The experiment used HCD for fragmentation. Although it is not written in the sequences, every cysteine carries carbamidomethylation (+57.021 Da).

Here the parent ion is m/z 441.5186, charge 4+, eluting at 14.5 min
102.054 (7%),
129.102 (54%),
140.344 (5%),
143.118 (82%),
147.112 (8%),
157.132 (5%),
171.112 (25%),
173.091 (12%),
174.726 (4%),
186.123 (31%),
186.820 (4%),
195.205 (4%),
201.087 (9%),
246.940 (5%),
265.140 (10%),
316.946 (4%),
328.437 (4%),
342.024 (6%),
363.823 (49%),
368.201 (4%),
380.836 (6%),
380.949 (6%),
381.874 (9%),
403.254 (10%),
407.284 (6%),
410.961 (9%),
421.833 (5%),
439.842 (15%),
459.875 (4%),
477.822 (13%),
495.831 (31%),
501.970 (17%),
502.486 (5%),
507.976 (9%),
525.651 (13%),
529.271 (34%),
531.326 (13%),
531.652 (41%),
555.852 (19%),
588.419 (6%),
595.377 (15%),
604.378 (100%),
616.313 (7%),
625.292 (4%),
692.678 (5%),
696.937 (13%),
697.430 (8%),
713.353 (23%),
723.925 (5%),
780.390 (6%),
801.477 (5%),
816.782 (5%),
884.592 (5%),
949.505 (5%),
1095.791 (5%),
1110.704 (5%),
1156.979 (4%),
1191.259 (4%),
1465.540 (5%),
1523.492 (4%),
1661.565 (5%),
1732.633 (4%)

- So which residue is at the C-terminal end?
  Lysine [K].

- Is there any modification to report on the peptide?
  Modifications to report: none.

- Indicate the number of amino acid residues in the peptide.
  Peptide length = 17 residues.

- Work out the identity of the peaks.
  147.112,y1 +K
588.419,y5
407.284,y7(2+) +PK
1110.704,y10 +PEA
555.852,y10(2+)
604.378,y11(2+) +P
403.254,y11(3+)
696.937,y13(2+) +GK
507.976,y14(3+) +E
531.652,y15(3+) +A
171.112,b2 +AV
129.102,y1-18
595.377,y11-18(2+)
143.118,a2
173.091,int AE-28
186.123,int GK
201.087,int AE
102.054,immonium E

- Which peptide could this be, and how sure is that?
  - AVAEGKPPEAPKGKKKK | 99%

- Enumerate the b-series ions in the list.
  b2.